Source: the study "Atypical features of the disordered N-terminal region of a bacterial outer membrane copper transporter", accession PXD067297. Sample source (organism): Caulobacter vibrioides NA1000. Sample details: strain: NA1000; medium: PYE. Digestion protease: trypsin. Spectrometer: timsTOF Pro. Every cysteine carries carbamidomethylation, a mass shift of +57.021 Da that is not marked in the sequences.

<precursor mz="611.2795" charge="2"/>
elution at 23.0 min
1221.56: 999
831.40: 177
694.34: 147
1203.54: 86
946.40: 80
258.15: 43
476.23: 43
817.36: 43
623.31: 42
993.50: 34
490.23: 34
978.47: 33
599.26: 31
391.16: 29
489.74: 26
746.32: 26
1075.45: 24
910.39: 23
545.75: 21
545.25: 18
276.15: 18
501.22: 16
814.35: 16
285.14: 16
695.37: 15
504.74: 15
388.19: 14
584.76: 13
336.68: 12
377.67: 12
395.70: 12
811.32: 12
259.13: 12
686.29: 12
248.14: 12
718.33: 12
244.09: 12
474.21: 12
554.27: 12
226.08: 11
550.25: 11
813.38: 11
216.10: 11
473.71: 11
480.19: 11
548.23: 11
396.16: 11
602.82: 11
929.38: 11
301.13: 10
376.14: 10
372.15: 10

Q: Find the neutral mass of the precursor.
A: Mass (neutral) 1220.544 Da, computed as (m/z − 1.00728) × 2.

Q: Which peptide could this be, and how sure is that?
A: DQFHAFAEEK [99%]

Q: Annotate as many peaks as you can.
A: parent at 1221.56, y7 at 831.40, y6 at 694.34, b8 at 946.40, y2-H2O at 258.15, y4 at 476.23, b7 at 817.36, y5 at 623.31, y8 at 978.47, b5 at 599.26, b3 at 391.16, y8 2+ at 489.74, b6 at 746.32, b9 at 1075.45, y9-NH3 2+ 13C at 545.75, y9-NH3 2+ at 545.25, y2 at 276.15, y2-NH3 at 259.13, a6 at 718.33, b2 at 244.09, b2-H2O at 226.08, y7-H2O at 813.38, a2 at 216.10, b8 2+ at 473.71, b8-NH3 at 929.38

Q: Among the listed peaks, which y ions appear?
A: y2, y4, y5, y6, y7 and y8.